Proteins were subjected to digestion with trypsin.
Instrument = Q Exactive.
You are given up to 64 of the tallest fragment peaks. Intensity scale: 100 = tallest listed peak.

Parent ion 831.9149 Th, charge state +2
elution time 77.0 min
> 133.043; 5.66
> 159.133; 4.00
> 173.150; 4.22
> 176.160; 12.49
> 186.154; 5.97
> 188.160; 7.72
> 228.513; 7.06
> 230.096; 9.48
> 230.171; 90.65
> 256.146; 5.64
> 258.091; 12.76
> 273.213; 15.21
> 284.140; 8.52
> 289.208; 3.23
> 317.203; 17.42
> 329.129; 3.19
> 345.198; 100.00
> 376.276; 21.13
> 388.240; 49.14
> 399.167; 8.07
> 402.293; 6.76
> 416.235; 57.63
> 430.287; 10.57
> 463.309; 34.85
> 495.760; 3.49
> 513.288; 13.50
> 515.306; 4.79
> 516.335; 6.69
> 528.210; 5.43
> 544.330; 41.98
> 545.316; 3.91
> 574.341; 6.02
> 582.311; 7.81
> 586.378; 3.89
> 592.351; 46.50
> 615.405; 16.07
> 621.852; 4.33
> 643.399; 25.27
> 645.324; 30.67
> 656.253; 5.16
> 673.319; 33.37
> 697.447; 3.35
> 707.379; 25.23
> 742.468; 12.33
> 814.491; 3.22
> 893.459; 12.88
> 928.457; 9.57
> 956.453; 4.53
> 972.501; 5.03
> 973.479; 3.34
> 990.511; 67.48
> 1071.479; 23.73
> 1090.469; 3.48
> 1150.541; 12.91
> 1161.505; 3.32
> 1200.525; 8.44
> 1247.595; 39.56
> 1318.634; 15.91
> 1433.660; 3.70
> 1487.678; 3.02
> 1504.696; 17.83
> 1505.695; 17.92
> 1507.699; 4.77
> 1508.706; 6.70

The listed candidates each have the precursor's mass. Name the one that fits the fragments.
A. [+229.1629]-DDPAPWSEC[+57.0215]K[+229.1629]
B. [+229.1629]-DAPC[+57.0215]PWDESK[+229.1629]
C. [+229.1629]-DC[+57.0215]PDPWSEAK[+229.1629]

Answer B: [+229.1629]-DAPC[+57.0215]PWDESK[+229.1629].

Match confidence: secure, 99%
Ions assigned: C(cam) immonium 133.043 | internal PC[+57.0215]-CO 230.096 | whole tag 230.171 | internal PW-CO 256.146 | internal PC[+57.0215] 258.091 | internal PW 284.140 | a1 317.203 | internal APC[+57.0215] 329.129 | b1 345.198 | y1 376.276 | a2 388.240 | internal PWD 399.167 | b2 416.235 | y2 463.309 | y6^2+ 495.760 | b3 513.288 | internal PWDE 528.210 | y3-H2O 574.341 | y3 592.351 | a4 645.324 | internal PC[+57.0215]PWD 656.253 | b4 673.319 | y4 707.379 | y5 893.459 | a6 928.457 | b6 956.453 | y6-H2O 972.501 | y6-NH3 973.479 | y6 990.511 | b7 1071.479 | y7 1150.541 | b8 1200.525 | y8 1247.595 | y9 1318.634